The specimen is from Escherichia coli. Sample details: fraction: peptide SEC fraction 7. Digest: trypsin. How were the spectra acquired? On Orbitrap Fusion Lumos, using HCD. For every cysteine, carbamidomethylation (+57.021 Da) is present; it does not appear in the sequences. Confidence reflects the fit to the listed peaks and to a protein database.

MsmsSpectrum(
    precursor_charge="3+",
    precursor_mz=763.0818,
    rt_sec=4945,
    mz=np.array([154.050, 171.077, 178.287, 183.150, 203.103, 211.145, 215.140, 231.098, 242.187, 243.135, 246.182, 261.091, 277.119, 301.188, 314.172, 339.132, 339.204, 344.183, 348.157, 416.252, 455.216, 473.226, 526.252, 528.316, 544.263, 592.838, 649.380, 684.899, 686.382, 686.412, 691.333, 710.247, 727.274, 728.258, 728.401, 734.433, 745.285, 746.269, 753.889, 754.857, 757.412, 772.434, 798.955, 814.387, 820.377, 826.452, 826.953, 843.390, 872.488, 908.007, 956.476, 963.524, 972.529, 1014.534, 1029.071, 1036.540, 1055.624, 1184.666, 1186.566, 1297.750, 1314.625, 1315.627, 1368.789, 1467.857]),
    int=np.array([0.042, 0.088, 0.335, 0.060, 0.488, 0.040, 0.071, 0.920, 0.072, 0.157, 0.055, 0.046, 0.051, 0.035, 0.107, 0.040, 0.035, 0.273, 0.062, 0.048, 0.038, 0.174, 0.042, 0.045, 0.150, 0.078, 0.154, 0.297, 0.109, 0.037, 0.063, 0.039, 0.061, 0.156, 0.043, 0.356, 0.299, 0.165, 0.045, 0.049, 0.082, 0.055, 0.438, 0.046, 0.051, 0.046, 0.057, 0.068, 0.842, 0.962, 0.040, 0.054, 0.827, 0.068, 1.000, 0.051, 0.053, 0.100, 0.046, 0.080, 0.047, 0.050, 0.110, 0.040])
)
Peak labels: y2 +VK at 246.18, y6 at 686.41, y9 +NVR at 1055.62, y9^2 at 528.32, y10 +E at 1184.67, y10^2 at 592.84, y11 +L at 1297.75, y11^2 at 649.38, y12 +A at 1368.79, y12^2 at 684.90, y13 +V at 1467.86, y13^2 at 734.43, y14^2 +E at 798.96, y15^2 +F at 872.49, y16^2 +A at 908.01, y17^2 +E at 972.53, y18^2 +L at 1029.07, y18^3 at 686.38, b2 +SE[+14.0157] at 231.10, b3 +L at 344.18, b4 +E at 473.23, b5 +A at 544.26, b6 +F at 691.33, b7 +E at 820.38, y17-H2O^2 at 963.52, b4-H2O at 455.22, b5-H2O at 526.25, a2 at 203.10, precursor-NH3^3 at 757.41, internal-LE-CO at 215.14, internal-LE at 243.14, internal-FE at 277.12, internal-LEA at 314.17, internal-EAF at 348.16
Rank 1: SE[+14.0157]LEAFEVALENVRPTVE[+14.0157]VK
Certainty: high, 85%
Alternative assignments: something else (very low, 15%)
Intensity explained: 79%
Backbone bonds with an ion: 12 of 19
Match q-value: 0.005
Protein match: Small ribosomal subunit protein uS7 (rpsG, P66607)